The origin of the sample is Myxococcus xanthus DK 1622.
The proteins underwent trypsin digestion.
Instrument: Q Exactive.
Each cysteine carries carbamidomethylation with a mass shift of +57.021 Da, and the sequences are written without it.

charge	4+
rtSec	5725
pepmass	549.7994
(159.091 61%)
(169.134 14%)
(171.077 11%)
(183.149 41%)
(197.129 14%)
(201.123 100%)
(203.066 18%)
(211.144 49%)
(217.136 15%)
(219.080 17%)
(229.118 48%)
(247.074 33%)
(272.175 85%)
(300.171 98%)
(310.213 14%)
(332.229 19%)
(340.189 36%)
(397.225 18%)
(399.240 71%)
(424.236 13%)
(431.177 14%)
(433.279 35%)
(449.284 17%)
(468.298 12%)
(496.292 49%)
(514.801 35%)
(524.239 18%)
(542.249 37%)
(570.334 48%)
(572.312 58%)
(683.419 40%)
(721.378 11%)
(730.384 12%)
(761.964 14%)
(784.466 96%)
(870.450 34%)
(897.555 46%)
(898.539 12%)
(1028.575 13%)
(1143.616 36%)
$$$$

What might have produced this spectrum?
WIVPLESDIDMLTLHTGKK
Assignment confidence: 99%

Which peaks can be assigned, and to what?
{"imm. W": 159.091, "int. VP-CO": 169.134, "int. PL-CO": 183.149, "int. VP": 197.129, "int. DI-CO": 201.123, "int. SD": 203.066, "int. PL": 211.144, "int. DM-CO": 219.080, "int. DI": 229.118, "int. DM": 247.074, "a2": 272.175, "b2": 300.171, "int. IVP": 310.213, "y3": 332.229, "int. PLE": 340.189, "b3": 399.240, "int. SDID": 431.177, "y4": 433.279, "y8(2+)": 449.284, "a4": 468.298, "b4": 496.292, "y9(2+)": 514.801, "int. PLESD": 542.249, "y5": 570.334, "y10(2+)": 572.312, "y6": 683.419, "y13-NH3(2+)": 721.378, "y7": 784.466, "y8": 897.555, "y10": 1143.616}